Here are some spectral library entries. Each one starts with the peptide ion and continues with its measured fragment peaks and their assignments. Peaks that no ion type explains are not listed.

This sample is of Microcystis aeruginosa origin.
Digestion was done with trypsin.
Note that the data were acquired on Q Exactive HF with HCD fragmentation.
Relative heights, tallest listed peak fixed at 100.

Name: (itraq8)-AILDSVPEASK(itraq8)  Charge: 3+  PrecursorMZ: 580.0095
102.0553 14 Imm-E
298.1392 40 int(PEA)
305.2069 50 tag ion
348.2496 7 a1
376.2434 96 b1
418.2420 30 y5++
451.3131 84 y1
461.3350 11 a2
489.3279 100 b2
538.3438 47 y2
602.4124 24 b3
609.3814 71 y3
717.4370 42 b4
720.4159 9 y4-H2O
738.4227 26 y4
776.4777 8 a5
786.4586 60 b5-H2O
804.4714 42 b5
835.4741 55 y5
885.5206 12 b6-H2O
Chance of being right: 99%

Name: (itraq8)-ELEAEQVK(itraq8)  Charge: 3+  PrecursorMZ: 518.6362
101.0713 22 Imm-Q
102.0552 58 Imm-E
226.1591 6 y1++
305.2098 18 tag ion
311.1349 2 int(AEQ-H2O)
329.1451 3 int(AEQ)
406.2561 3 a1
434.2521 77 b1
451.3152 100 y1
547.3355 41 b2
550.3858 33 y2
648.3821 8 a3
661.4135 11 y3-NH3
676.3787 77 b3
719.4220 3 a4
747.4151 34 b4
876.4575 22 b5
1004.5101 8 b6
Chance of being right: 99%

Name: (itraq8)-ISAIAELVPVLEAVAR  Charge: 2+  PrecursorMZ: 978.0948
171.1132 9 int(AV)
175.1188 60 y1
197.1281 16 int(VP)
305.2070 96 tag ion
310.2090 8 int(LVP)
314.1699 13 int(IAE)
345.2218 10 y3
390.2951 51 a1
416.2587 38 y4
418.2927 100 b1
487.3117 13 b2-H2O
505.3236 14 b2
548.3652 11 a3
576.3590 48 b3
661.4500 10 a4
689.4457 56 b4
760.4725 9 b5
854.5111 55 y8
889.5190 44 b6
969.5844 11 parent-NH3++
1002.6003 18 b7
1066.6584 12 y10
1101.6666 43 b8
1195.7100 14 y11
1266.7227 18 y12
1379.8138 13 y13
1380.8115 16 y13 M+1
1450.8331 14 y14
1537.8721 42 y15
Chance of being right: 99%

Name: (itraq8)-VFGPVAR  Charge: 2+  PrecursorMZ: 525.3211
112.0872 10 Imm-R-NH3
157.1081 2 y1-H2O
158.0920 17 y1-NH3
175.1189 100 y1
221.6414 4 y4++
229.1302 8 y2-NH3
246.1557 7 y2
254.1496 8 int(GPV)
268.1654 2 int(PVA)
305.2095 14 tag ion
325.1862 2 int(GPVA)
345.2239 2 y3
376.2841 11 a1
401.2183 5 int(FGPV)
404.2786 36 b1
425.2503 7 y4-NH3
442.2779 8 y4
482.2692 9 y5-NH3
499.2993 22 y5
516.3245 5 parent-H2O++
551.3464 5 b2
608.3694 22 b3
629.3416 5 y6-NH3
646.3660 41 y6
Chance of being right: 99%

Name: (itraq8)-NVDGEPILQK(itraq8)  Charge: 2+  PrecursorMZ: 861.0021
101.0712 6 Imm-Q
305.2092 34 tag ion
324.2272 6 int(PIL)
391.2573 7 a1
419.2516 100 b1
451.3145 63 y1
490.3260 20 a2
518.3199 33 b2
561.3616 7 y2-H2O
562.3487 15 y2-NH3
579.3739 15 y2
633.3466 69 b3
690.3657 11 b4
692.4600 19 y3
791.4153 18 a5
801.4041 5 b5-H2O
802.3960 5 b5-NH3
819.4086 68 b5
852.4917 5 parent-NH3++
902.5942 32 y5
916.4658 11 b6
1001.5479 7 a7
1029.5436 21 b7
1088.6577 14 y7
1142.6279 10 b8
1203.6849 5 y8
1270.6913 7 b9
Chance of being right: 99%

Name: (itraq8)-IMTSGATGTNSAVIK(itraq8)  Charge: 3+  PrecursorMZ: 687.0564
216.0974 8 int(SGA)
255.1078 8 int(GTN-H2O)
273.1185 8 int(GTN)
305.2089 24 tag ion
390.2968 6 a1
418.2927 57 b1
451.3146 100 y1
549.3335 24 b2
564.3987 70 y2
650.3824 12 b3
663.4689 30 y3
719.4022 5 b4-H2O
734.5029 11 y4
737.4129 9 b4
776.4278 7 b5-H2O
794.4344 21 b5
821.5398 6 y5
865.4708 33 b6
948.5082 6 b7-H2O
966.5190 15 b7
1023.5397 9 b8
1106.5659 5 b9-H2O
1124.5875 6 b9
Chance of being right: 99%